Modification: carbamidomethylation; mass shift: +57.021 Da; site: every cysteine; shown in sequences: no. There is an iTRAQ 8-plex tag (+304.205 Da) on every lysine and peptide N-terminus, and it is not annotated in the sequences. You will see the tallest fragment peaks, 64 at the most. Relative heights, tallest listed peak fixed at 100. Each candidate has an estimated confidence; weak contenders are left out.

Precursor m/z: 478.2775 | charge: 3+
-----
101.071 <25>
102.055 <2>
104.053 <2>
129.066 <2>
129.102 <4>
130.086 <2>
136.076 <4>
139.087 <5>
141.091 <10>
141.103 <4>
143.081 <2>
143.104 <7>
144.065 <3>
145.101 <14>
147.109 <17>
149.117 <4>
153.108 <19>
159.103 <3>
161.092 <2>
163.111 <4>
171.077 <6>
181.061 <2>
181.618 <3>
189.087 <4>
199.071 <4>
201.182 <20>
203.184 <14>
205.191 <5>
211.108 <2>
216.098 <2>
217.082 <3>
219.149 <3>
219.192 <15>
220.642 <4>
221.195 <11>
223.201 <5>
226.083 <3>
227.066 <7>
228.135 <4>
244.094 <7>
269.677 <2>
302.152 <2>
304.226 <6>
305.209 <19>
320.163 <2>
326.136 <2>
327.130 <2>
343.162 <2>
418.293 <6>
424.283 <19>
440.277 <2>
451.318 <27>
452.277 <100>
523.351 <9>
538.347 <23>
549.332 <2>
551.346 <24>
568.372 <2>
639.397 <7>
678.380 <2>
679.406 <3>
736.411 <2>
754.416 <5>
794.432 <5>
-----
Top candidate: FVQDTSK
Est. probability: 0.99
Modifications: only the fixed ones
Explained intensity: 55%
Peak identities:
452.277 → b(1)
451.318 → y(1)
101.071 → imm Q
551.346 → b(2)
538.347 → y(2)
424.283 → a(1)
305.209 → whole tag
523.351 → a(2)
639.397 → y(3)
171.077 → internal TS-H2O
754.416 → y(4)
794.432 → b(4)
189.087 → internal TS
228.135 → internal VQ
199.071 → internal DT-H2O
679.406 → b(3)
217.082 → internal DT
269.677 → y(2)(2+)
161.092 → internal TS-CO
736.411 → y(4)-H2O
343.162 → internal VQD

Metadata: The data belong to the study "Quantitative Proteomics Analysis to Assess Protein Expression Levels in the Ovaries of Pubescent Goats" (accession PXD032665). The sample is from Capra hircus. The sample: strain: Anhui white goat; material: ovary; itraq mix: prepubertal and pubertal ovaries. Proteins were cut into peptides with trypsin. Source instrument: Q Exactive HF.